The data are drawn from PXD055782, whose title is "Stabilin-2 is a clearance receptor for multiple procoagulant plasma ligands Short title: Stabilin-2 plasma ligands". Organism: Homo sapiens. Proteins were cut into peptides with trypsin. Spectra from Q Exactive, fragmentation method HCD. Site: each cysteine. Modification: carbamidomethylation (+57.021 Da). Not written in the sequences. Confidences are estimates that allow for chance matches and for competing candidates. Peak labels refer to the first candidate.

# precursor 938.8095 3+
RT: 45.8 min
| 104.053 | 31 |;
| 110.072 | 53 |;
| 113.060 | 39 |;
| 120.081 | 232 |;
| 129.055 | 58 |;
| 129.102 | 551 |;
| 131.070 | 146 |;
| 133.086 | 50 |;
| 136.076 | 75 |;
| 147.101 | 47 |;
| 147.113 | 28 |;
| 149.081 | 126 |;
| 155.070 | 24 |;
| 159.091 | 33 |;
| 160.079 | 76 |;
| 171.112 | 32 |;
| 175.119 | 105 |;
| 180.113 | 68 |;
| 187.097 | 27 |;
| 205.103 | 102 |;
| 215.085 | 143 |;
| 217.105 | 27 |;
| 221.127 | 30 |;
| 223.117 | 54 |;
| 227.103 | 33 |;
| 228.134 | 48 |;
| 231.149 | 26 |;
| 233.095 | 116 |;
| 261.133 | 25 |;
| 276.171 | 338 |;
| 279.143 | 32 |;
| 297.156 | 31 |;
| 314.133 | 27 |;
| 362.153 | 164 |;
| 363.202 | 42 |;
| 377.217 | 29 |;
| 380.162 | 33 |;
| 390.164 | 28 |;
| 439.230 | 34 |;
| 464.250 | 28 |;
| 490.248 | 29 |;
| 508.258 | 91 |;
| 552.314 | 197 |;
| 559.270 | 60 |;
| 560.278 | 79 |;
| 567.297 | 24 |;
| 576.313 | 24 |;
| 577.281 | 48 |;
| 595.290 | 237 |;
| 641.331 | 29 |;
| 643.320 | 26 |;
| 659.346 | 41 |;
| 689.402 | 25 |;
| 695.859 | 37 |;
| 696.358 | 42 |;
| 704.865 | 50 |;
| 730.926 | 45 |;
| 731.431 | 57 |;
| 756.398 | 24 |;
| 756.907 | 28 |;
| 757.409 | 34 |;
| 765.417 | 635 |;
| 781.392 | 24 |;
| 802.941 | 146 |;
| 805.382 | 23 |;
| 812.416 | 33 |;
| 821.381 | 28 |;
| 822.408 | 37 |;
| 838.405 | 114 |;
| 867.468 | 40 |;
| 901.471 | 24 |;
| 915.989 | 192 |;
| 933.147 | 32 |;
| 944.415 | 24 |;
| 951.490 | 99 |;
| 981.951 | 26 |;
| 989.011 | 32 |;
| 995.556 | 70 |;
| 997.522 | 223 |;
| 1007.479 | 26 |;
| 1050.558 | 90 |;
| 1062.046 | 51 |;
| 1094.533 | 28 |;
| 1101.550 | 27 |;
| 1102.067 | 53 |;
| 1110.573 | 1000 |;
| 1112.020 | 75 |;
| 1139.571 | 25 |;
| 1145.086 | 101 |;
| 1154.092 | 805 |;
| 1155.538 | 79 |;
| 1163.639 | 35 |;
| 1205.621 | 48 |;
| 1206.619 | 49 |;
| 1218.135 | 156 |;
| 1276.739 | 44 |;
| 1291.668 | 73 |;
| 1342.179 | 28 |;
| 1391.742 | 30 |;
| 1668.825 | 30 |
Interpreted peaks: 104.053 immonium M, 120.081 immonium F, 136.076 immonium Y, 171.112 internal-IG, 175.119 y1, 205.103 a2, 215.085 b2-H2O, 227.103 internal-PE, 233.095 b2, 276.171 internal-FK, 314.133 internal-SPE, 362.153 b3-H2O, 363.202 internal-FKS, 377.217 internal-TFK, 380.162 b3, 390.164 internal-PEY, 439.230 y3, 464.250 internal-TFKS, 490.248 b4-H2O, 508.258 b4, 552.314 y4, 567.297 a5, 577.281 b5-H2O, 595.290 b5, 802.941 y14++, 821.381 b7, 838.405 y7, 867.468 y15++, 915.989 y16++, 951.490 y8, 989.011 b17++, 997.522 y17++, 1050.558 y9, 1062.046 y18++, 1110.573 y19++, 1145.086 y20-H2O++, 1154.092 y20++, 1163.639 y10, 1218.135 y21++, 1291.668 y22++, 1342.179 y23++, 1391.742 y12
Candidate peptides:
1) MTFKSPEYPEGRDIIVIGNDITYR (0.99)
PTMs: none
Chemical formula: C126H196N32O39S
Mass error: +0.3 ppm
Intensity explained: 60%
Bond coverage: 18 of 23
Taxon: Homo sapiens
Observed mass: 2813.407 Da
Residues the ladder does not order: G11-R12, D13-I14, G18-D20, T22-Y23